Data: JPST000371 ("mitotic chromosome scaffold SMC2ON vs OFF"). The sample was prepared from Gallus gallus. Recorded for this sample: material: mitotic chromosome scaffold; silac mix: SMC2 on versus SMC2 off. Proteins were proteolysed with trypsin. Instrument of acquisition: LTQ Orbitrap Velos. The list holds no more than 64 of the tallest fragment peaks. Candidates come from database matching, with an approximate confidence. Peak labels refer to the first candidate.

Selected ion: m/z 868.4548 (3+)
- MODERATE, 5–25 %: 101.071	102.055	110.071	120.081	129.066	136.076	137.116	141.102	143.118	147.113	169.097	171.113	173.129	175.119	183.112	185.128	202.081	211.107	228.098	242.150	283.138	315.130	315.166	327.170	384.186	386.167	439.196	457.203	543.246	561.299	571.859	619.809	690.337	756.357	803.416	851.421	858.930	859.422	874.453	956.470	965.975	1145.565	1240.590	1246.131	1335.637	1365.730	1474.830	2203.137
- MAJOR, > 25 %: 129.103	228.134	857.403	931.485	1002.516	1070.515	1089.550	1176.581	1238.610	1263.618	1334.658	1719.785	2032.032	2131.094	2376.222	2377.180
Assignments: {"y3 +GDK[Label:13C(6)15N(2)]": 327.17, "y5 +SE": 543.25, "y7 +NV": 756.36, "y8 +T": 857.40, "y9 +V": 956.47, "y10 +N": 1070.52, "y12 +PA": 1238.61, "y12^2+": 619.81, "y19": 2032.03, "y20 +V": 2131.09, "y23 +SSA": 2376.22, "b2 +IN": 228.13, "b3 +S": 315.17, "b13": 1365.73, "y1-H2O": 137.12, "y4-NH3": 439.20, "b2-NH3": 211.11, "b4-H2O": 384.19, "int(PAN)": 283.14, "imm Q": 101.07, "imm E": 102.06}
Top hit: INSSAVTVDK[Label:13C(6)15N(2)]LTQPANVTNVSEGDK[Label:13C(6)15N(2)] - 90%
Elemental formula: C96[13C]12H183N27[15N]4O42 | Calculated monoisotopic mass: 2602.3421 Da | Precursor mass error: +0.2 ppm | Matched intensity: 40% | Bonds covered: 11 of 24 | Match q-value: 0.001 | Source protein: Marker of proliferation Ki-67 (MKI67, A0A8V0XI12) | Residues: 345-369 | Protein's organism: Gallus gallus | Measured neutral mass: 2602.343 Da | Residues the ladder does not order: I1-N2, S4-A5, T7-Q13, P14-A15, N19-V20, S21-E22, G23-K25